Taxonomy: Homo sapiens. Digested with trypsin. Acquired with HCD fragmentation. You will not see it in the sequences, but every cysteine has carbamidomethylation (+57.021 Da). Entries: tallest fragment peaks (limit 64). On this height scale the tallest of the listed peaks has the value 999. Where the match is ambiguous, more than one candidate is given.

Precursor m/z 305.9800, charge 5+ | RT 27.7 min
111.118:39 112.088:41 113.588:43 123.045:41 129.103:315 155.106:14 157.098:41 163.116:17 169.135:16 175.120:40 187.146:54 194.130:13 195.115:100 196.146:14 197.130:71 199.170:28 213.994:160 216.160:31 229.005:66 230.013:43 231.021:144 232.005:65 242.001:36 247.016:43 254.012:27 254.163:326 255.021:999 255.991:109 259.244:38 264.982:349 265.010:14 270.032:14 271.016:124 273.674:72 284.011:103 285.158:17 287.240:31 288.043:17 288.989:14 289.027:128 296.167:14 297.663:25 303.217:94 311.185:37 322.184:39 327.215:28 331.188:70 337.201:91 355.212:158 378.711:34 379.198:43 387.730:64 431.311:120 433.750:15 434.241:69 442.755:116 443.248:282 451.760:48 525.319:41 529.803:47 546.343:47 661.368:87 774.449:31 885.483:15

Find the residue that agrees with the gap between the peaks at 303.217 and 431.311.
That is a gap of 128.094, so it matches lysine (K) (residue mass 128.095).

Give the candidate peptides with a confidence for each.
* RPTLGVQLDDKRK (0.90)

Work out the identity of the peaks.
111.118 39 unassigned
112.088 41 immonium R-NH3
113.588 43 unassigned
123.045 41 unassigned
129.103 315 y1-H2O
155.106 14 unassigned
157.098 41 unassigned
163.116 17 unassigned
169.135 16 unassigned
175.120 40 unassigned
187.146 54 unassigned
194.130 13 unassigned
195.115 100 unassigned
196.146 14 unassigned
197.130 71 unassigned
199.170 28 unassigned
213.994 160 unassigned
216.160 31 y3^2
229.005 66 unassigned
230.013 43 unassigned
231.021 144 unassigned
232.005 65 unassigned
242.001 36 unassigned
247.016 43 unassigned
254.012 27 unassigned
254.163 326 b2
255.021 999 unassigned
255.991 109 unassigned
259.244 38 unassigned
264.982 349 unassigned
265.010 14 unassigned
270.032 14 unassigned
271.016 124 unassigned
273.674 72 y4^2
284.011 103 unassigned
285.158 17 int GVQ
287.240 31 unassigned
288.043 17 unassigned
288.989 14 unassigned
289.027 128 unassigned
296.167 14 unassigned
297.663 25 unassigned
303.217 94 y2
311.185 37 unassigned
322.184 39 y5-H2O^2
327.215 28 a3
331.188 70 y5^2
337.201 91 b3-H2O
355.212 158 b3
378.711 34 unassigned
379.198 43 unassigned
387.730 64 y6^2
431.311 120 y3
433.750 15 unassigned
434.241 69 unassigned
442.755 116 y7-H2O^2
443.248 282 y7-NH3^2
451.760 48 y7^2
525.319 41 b5
529.803 47 y9^2
546.343 47 y4
661.368 87 y5
774.449 31 y6
885.483 15 y7-NH3

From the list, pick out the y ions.
y2, y3, y4, y5, y6, y7 and y9.

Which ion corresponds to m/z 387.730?
Peak m/z 387.730 -> y6^2: the last 6 residues (LDDKRK), charge 2+.

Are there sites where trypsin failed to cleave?
2, namely after K11 and R12.

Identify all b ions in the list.
b2, b3 and b5.